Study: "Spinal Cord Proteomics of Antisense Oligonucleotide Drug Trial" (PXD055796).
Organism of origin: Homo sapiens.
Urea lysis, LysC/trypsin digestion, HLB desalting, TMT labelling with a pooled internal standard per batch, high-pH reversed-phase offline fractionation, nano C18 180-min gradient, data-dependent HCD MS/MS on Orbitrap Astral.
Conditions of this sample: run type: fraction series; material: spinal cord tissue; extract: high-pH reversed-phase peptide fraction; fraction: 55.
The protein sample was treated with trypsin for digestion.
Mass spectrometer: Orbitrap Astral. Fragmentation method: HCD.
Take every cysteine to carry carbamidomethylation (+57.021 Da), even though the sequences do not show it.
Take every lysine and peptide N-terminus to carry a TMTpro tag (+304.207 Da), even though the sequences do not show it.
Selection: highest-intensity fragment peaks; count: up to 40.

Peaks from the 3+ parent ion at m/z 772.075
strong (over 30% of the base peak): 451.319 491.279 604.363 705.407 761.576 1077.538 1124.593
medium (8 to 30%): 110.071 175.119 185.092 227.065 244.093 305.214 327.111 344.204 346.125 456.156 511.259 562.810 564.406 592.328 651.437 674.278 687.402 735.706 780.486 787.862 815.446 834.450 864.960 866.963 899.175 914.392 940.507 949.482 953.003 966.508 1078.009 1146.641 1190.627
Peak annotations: y1 +K = 451.32, y2 +L = 564.41, y3 +S = 651.44, y4 +E = 780.49, y5 +C = 940.51, y7 +PS = 1124.59, y7²⁺ = 562.81, b2 +AD = 491.28, b3 +L = 604.36, b4 +T = 705.41, b5 +E = 834.45, b6 +D = 949.48, b7 +Q = 1077.54, b8 +L = 1190.63, b4-H2O = 687.40, internal-PS = 185.09, internal-DQ = 244.09, internal-TED = 346.13, internal-PSCESL = 674.28, cleaved tag = 305.21
Peptide candidates:
1. ADLTEDQLPSCESLK (near certain)
Bond coverage: 12 of 14
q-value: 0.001
Source protein: Phosphoglycerate mutase 1 (PGAM1, P18669)
Peptide ends: one end was not made by the enzyme